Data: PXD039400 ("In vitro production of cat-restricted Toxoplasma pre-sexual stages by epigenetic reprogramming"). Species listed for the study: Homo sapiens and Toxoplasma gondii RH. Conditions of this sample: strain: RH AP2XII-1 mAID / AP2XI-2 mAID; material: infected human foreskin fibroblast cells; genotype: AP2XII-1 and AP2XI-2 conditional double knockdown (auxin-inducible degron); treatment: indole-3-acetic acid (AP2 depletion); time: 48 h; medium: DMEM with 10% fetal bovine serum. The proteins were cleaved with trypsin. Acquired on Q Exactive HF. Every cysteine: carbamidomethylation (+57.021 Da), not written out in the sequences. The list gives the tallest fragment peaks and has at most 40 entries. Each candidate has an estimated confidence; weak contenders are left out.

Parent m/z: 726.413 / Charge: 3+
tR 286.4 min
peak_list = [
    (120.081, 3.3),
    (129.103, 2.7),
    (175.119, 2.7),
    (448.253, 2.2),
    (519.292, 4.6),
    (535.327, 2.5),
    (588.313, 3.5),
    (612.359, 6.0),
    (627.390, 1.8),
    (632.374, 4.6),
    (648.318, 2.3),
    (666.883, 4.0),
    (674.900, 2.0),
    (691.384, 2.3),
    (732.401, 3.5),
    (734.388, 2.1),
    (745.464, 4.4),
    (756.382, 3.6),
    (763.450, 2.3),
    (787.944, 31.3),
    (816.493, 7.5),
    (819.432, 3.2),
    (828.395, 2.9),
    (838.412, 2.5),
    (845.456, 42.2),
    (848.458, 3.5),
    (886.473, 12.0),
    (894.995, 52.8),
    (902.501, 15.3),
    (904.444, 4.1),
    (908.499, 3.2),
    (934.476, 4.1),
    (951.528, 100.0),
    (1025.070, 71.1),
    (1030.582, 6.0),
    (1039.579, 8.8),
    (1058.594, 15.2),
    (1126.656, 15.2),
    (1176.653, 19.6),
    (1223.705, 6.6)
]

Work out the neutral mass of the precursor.
With 1.00728 as the proton mass, (m/z − 1.00728) × 3 = 2176.217 Da.

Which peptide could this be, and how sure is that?
KFLVDIERPLFQAFAQVR [almost certain, 99%]

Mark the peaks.
175.119 (y1), 691.384 (y6), 819.432 (y7), 1176.653 (y10), 666.883 (y11++), 787.944 (y13++), 845.456 (y14++), 894.995 (y15++), 951.528 (y16++), 1025.070 (y17++), 886.473 (y15-NH3++), 120.081 (imm. F)

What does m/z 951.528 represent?
The peak at m/z 951.528 is the ion y16++, which here means the last 16 residues (LVDIERPLFQAFAQVR), charge 2+.

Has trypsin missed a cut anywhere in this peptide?
The peptide has 1, after K1.

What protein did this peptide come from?
Pyrophosphate--fructose 6-phosphate 1-phosphotransferase (BN1205_067980, B9Q857, Toxoplasma gondii), residues 542 to 559.

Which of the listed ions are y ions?
y1, y6, y7, y10, y11, y13, y14, y15, y16 and y17.